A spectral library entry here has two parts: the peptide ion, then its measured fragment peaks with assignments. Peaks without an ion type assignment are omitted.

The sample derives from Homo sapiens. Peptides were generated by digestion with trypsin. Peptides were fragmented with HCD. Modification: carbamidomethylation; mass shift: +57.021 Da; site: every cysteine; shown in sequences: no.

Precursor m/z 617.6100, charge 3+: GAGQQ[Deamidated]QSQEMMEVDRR
101.072: 999 <a2>,
102.056: 100 <immonium E>,
129.066: 749 <b2>,
166.114: 295 <y2++>,
175.119: 593 <y1>,
186.088: 645 <b3>,
216.098: 58 <int. QS>,
257.125: 83 <int. AGQ>,
296.138: 133 <b4-H2O>,
297.120: 168 <b4-NH3>,
313.209: 108 <y2-H2O>,
314.147: 89 <b4>,
331.220: 608 <y2>,
403.202: 60 <y6++>,
468.723: 207 <y7++>,
524.740: 76 <y8-NH3++>,
533.244: 98 <y8++>,
545.313: 71 <y4>,
597.273: 90 <y9++>,
640.790: 395 <y10++>,
695.807: 61 <y11-H2O++>,
696.310: 258 <y11-NH3++>,
696.810: 289 <y11-NH3++ 13C>,
704.820: 257 <y11++>,
760.336: 566 <y12-H2O++>,
769.348: 331 <y12++>,
788.372: 100 <y6-NH3>,
824.870: 82 <y13-NH3++>,
853.357: 67 <y14-NH3++>,
861.892: 273 <y14++>,
1048.446: 73 <y8-NH3>,
1049.447: 73 <y8-NH3 13C>
Conf.: 0.95